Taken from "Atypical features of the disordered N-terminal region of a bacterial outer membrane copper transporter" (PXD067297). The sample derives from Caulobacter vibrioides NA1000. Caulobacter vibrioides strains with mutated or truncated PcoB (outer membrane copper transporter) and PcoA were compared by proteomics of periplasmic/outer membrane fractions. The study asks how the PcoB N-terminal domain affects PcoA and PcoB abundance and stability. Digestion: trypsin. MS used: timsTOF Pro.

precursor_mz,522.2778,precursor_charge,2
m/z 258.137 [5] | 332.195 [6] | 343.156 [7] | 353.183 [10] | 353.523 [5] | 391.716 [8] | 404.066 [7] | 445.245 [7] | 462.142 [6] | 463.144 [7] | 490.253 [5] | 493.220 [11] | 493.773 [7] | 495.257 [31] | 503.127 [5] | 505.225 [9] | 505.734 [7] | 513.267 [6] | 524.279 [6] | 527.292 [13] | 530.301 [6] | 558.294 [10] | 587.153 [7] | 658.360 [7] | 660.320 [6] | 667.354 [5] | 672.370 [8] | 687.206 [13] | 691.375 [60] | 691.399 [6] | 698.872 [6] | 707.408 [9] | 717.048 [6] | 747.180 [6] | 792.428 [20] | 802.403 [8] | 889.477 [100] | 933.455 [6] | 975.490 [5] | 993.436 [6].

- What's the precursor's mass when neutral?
  Evaluating 2 × (m/z − 1.00728) gives 1042.541 Da.

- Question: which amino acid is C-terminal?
  Lysine, i.e. K.

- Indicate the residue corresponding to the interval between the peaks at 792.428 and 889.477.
  Gap: 97.049 | Match: proline (P) | Residue mass: 97.053

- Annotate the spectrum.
  - 332.195: y4
- 353.183: b4
- 445.245: y9^2+
- 493.773: y10^2+
- 495.257: y5
- 513.267: precursor-H2O^2+
- 558.294: internal-PTPVY
- 691.375: y7
- 792.428: y8
- 889.477: y9

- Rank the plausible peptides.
  GPPTPVYGAGK
Estimated confidence: very strong

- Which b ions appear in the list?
  b4.

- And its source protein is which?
  TonB dependent receptor (CCNA_02743, A0A0H3C9W4), residues 148 to 158.